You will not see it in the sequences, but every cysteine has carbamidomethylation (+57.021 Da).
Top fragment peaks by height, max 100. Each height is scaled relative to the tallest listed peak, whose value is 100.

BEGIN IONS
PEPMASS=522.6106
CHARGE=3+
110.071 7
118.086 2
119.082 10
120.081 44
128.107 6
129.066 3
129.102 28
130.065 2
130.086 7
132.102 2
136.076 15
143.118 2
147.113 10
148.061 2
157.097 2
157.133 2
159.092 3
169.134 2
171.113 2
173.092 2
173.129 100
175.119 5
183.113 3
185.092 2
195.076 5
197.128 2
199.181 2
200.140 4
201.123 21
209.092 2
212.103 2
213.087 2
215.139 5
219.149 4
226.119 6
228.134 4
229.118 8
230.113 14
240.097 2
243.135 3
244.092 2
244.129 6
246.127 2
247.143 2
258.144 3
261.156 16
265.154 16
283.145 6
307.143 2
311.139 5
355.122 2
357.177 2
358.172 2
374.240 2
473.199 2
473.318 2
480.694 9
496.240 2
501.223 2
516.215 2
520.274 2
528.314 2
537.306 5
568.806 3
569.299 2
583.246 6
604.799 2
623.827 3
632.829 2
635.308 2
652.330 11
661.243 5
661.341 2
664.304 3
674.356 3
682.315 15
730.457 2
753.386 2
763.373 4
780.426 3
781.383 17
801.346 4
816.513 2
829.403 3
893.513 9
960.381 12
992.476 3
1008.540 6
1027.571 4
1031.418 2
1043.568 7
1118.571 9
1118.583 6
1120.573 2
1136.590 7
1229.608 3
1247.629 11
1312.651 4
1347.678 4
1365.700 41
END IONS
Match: SITQQDLKDYINK
Confidence: 0.99
Modifications: none
Formula: C68H112N18O24
Matched intensity: 56%
Bond coverage: 11 of 12
From protein: Mitochondrial-processing peptidase subunit beta (NEMVEDRAFT_v1g168160, A7S9Y6)
Location: 217-229
Organism: Nematostella vectensis
Neutral mass: 1564.810 Da
Interpreted peaks:
m/z 129.102: y1-H2O
m/z 130.086: y1-NH3
m/z 136.076: imm. Y
m/z 147.113: y1
m/z 173.129: a2
m/z 183.113: b2-H2O
m/z 197.128: int. IT-H2O
m/z 200.140: int. IN-CO
m/z 201.123: b2
m/z 212.103: int. TQ-H2O
m/z 215.139: int. IT
m/z 228.134: int. IN
m/z 229.118: int. DL
m/z 230.113: int. TQ
m/z 244.092: int. QD
m/z 244.129: y2-NH3
m/z 261.156: y2
m/z 357.177: int. QDL
m/z 358.172: int. TQQ
m/z 374.240: y3
m/z 473.199: int. TQQD
m/z 520.274: y4-NH3
m/z 537.306: y4
m/z 568.806: y9^2
m/z 623.827: y10-H2O^2
m/z 632.829: y10^2
m/z 635.308: y5-NH3
m/z 652.330: y5
m/z 780.426: y6
m/z 893.513: y7
m/z 1008.540: y8
m/z 1118.583: y9-H2O
m/z 1136.590: y9
m/z 1247.629: y10-NH3
m/z 1347.678: y11-H2O
m/z 1365.700: y11

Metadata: Source organism: Nematostella vectensis. Digestion of the proteins employed trypsin. Tandem mass spectra were obtained on Q Exactive. Fragment peaks have been charge-reduced to 1+ wherever their charge could be determined.